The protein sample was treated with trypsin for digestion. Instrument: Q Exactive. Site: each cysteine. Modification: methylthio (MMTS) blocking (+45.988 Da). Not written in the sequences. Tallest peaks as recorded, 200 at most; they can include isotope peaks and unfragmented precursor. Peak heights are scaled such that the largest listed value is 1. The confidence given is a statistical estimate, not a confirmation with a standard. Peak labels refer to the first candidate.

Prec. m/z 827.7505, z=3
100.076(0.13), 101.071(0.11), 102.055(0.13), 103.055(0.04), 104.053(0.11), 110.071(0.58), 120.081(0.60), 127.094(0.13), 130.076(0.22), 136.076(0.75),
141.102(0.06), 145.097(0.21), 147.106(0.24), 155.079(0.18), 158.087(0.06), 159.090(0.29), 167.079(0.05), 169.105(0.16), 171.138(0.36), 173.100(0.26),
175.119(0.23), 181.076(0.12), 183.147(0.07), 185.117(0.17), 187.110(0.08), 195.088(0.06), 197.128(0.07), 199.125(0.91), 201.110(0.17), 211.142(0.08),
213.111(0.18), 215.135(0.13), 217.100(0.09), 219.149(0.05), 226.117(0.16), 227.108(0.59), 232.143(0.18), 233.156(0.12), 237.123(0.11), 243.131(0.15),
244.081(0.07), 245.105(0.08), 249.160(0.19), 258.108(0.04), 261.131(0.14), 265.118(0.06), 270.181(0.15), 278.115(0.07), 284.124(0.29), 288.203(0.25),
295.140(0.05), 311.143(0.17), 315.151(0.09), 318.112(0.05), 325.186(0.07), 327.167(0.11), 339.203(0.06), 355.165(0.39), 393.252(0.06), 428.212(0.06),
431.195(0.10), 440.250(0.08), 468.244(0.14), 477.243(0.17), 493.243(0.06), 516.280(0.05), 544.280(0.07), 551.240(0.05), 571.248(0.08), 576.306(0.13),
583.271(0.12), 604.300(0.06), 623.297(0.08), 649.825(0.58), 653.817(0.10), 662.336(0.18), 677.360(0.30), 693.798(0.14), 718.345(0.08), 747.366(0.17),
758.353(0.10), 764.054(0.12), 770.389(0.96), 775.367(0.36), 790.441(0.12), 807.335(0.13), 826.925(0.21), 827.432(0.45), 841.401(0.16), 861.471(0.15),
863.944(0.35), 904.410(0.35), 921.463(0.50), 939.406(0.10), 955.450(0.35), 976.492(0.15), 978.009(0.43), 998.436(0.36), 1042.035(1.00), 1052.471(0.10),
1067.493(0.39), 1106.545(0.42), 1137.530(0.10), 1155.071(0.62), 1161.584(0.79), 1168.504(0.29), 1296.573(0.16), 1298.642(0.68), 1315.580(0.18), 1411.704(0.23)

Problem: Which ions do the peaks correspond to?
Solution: 101.071 (immonium Q), 102.055 (immonium E), 104.053 (immonium M), 110.071 (immonium H), 145.097 (a2), 155.079 (b2-H2O), 175.119 (y1), 232.143 (y2), 258.108 (EGA internal), 284.124 (PEG internal), 318.112 (DAM internal), 428.212 (QDAI internal), 431.195 (IDAM internal), 468.244 (PEGAI internal), 477.243 (y5), 544.280 (y11-NH3^2), 576.306 (y6), 583.271 (PEGAID internal), 649.825 (y13^2), 677.360 (y7), 770.389 (y23^3), 790.441 (y8), 861.471 (y9), 863.944 (y17^2), 921.463 (y18^2), 939.406 (b10-H2O), 976.492 (y10), 978.009 (y19^2), 1042.035 (y21^2), 1106.545 (y22^2), 1155.071 (y23^2), 1161.584 (y12), 1298.642 (y13), 1411.704 (y14)

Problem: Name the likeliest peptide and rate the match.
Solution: ATPEGAIDAMLIHGQDAITVSSAGR
Reliability: confident, 99%
Looks chimeric with: VVAAGSPTDWALFTYEGNSNDLR [z=3] - 270.181 (b3), 288.203 (y2), 604.300 (y5), 718.345 (y6), 775.367 (y7), 904.410 (y8)